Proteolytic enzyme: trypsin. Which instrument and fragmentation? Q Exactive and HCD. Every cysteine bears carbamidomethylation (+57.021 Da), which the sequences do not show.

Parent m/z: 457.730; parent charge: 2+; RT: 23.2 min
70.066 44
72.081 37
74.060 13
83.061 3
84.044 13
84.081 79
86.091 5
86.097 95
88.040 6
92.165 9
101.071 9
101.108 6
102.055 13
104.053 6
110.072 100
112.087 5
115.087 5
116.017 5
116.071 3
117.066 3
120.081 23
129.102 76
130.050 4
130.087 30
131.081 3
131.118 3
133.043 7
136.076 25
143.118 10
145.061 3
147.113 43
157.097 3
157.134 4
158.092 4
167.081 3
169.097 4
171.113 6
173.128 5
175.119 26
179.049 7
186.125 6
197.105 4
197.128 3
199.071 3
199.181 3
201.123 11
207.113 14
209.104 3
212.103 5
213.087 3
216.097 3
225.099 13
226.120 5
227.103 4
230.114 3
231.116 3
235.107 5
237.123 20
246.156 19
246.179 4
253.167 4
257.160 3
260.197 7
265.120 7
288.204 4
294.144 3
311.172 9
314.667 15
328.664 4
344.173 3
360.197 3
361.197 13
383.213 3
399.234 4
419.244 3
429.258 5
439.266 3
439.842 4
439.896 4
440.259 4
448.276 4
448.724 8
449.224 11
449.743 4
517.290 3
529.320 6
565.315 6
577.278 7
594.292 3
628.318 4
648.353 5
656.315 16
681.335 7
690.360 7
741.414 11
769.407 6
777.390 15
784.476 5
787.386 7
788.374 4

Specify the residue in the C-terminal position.
It is arginine (R).

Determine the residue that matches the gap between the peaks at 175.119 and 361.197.
The residue mass of tryptophan (W) is 186.079, which matches the gap of 186.078.

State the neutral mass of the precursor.
Result 913.445 Da; calc: (m/z − 1.00728) × 2.

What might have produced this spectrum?
HSISEWR
Confidence: fairly confident, 95%

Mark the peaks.
y(1) 175.12
y(2) 361.20
y(4) 577.28
y(5) 690.36
y(6) 777.39
b(2) 225.10
y(1)-NH3 158.09
y(2)-NH3 344.17
a(2) 197.11
precursor-H2O 2+ 448.72
imm(E-H2O) 84.04
imm(L/I) 86.10
imm(E) 102.06
imm(H) 110.07
imm(R-NH3) 112.09

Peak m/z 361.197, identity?
What appears at m/z 361.197 is y(2), namely the last 2 residues (WR), charge 1+.

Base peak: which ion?
The ion imm(H) gives the peak at m/z 110.072; it corresponds to the immonium ion of histidine.

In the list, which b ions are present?
b2.

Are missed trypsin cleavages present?
No.